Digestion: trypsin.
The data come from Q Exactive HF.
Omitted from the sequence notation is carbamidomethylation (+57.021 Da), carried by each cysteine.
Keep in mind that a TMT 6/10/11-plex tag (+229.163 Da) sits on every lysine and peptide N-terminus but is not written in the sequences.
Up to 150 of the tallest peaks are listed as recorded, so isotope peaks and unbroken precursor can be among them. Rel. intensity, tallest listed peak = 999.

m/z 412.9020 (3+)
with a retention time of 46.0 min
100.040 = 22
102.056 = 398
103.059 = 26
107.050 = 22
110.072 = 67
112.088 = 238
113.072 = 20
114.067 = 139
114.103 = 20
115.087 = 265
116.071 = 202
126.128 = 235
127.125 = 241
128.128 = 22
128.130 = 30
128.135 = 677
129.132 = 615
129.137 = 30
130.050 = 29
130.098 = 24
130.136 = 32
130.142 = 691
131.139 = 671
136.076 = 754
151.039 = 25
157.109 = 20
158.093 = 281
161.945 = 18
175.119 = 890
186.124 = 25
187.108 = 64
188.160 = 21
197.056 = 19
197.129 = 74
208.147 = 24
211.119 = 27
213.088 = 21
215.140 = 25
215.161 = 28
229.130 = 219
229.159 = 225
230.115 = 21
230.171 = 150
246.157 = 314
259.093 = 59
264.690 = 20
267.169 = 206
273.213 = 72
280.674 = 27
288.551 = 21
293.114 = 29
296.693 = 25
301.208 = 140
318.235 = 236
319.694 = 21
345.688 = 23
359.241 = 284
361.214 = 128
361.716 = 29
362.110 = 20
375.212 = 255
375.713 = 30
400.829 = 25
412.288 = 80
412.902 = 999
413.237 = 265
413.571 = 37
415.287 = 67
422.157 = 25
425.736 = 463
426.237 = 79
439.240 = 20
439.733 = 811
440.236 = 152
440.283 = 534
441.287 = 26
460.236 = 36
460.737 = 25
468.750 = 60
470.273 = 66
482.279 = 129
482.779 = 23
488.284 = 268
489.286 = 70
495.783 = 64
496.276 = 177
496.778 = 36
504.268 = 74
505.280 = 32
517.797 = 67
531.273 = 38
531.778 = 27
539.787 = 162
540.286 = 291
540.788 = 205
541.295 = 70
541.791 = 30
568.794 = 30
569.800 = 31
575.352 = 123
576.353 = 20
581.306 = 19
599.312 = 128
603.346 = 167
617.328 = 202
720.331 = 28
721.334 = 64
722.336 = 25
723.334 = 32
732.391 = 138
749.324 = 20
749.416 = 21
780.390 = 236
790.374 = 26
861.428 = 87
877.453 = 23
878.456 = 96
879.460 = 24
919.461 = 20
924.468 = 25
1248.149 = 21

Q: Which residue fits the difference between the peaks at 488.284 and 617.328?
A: A residue mass of 129.043, that of glutamate (E), matches the observed gap of 129.044.

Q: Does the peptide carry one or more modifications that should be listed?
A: Nope.

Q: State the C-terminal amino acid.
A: The residue is arginine (R).

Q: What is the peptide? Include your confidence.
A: ARYEEIAR
Certainty: 99%

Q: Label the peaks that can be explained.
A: 102.06 = immonium E, 103.06 = immonium E M+1, 112.09 = immonium R-NH3, 126.13 = tag reporter, 127.13 = tag reporter, 128.13 = tag reporter, 128.13 = tag reporter, 128.14 = tag reporter, 129.13 = tag reporter, 129.14 = tag reporter, 130.14 = tag reporter, 130.14 = tag reporter, 131.14 = tag reporter, 136.08 = immonium Y, 157.11 = y1-H2O, 158.09 = y1-NH3, 175.12 = y1, 229.13 = y2-NH3, 229.16 = b2++, 230.17 = cleaved tag, 246.16 = y2, 259.09 = int EE, 273.21 = a1, 293.11 = int YE, 301.21 = b1, 359.24 = y3, 375.21 = b4++, 375.71 = b4++ M+1, 412.90 = precursor+++, 413.24 = precursor+++ M+1, 413.57 = precursor+++ M+2, 422.16 = int YEE, 439.73 = b5++, 440.24 = b5++ M+1, 440.28 = b2-NH3, 441.29 = b2-NH3 M+1, 460.24 = y7-NH3++, 460.74 = y7-NH3++ M+1, 468.75 = y7++, 470.27 = y4-H2O, 488.28 = y4, 489.29 = y4 M+1, 496.28 = b6++, 496.78 = b6++ M+1, 599.31 = y5-H2O, 603.35 = b3-NH3, 617.33 = y5, 732.39 = b4-NH3, 749.42 = b4, 780.39 = y6, 861.43 = b5-NH3, 878.46 = b5, 879.46 = b5 M+1, 919.46 = y7-NH3

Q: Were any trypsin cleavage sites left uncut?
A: 1, located after R2.